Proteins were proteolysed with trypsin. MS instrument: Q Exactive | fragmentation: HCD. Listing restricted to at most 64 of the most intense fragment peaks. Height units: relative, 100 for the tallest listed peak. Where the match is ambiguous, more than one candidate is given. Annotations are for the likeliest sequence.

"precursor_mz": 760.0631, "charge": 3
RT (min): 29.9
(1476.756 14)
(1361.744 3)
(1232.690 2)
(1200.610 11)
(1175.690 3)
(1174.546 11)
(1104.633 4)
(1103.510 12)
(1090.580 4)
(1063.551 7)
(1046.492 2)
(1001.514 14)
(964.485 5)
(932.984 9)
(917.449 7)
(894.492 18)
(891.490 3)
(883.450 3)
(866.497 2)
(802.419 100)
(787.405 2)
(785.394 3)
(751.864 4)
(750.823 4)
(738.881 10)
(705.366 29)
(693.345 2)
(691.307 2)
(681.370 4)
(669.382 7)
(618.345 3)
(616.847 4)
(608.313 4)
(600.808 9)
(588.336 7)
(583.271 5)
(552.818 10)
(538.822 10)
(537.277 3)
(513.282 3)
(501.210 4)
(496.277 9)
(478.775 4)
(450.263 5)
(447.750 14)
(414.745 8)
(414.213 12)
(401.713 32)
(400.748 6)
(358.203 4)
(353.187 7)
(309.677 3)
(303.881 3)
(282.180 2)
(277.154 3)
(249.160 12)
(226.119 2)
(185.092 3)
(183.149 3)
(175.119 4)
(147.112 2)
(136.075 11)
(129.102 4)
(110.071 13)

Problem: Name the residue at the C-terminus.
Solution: Arginine [R].

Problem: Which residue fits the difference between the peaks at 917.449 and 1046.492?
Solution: Peak-to-peak difference 129.043; matches glutamate (E), residue mass 129.043.

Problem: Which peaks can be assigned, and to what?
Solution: 110.071 -> imm. H, 136.075 -> imm. Y, 175.119 -> y1, 226.119 -> internal-PQ, 249.160 -> a2, 277.154 -> b2, 282.180 -> internal-PLA, 353.187 -> y6^2, 401.713 -> y7^2, 414.213 -> b3, 447.750 -> b7^2, 496.277 -> b8^2, 513.282 -> b4, 537.277 -> y4, 552.818 -> b9^2, 583.271 -> internal-PLAGED, 588.336 -> b10^2, 608.313 -> y5, 616.847 -> b11^2, 669.382 -> b5, 681.370 -> b12^2, 705.366 -> y6, 738.881 -> b13^2, 785.394 -> y7-17, 787.405 -> b14^2, 802.419 -> y7, 866.497 -> a7, 883.450 -> y16^2, 894.492 -> b7, 917.449 -> y8, 932.984 -> y17^2, 1001.514 -> y18^2, 1046.492 -> y9, 1103.510 -> y10, 1104.633 -> b9, 1174.546 -> y11, 1232.690 -> b11, 1476.756 -> b13

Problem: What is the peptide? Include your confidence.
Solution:
1. YLHVRPQPLAGEDPPAYQAR - 99%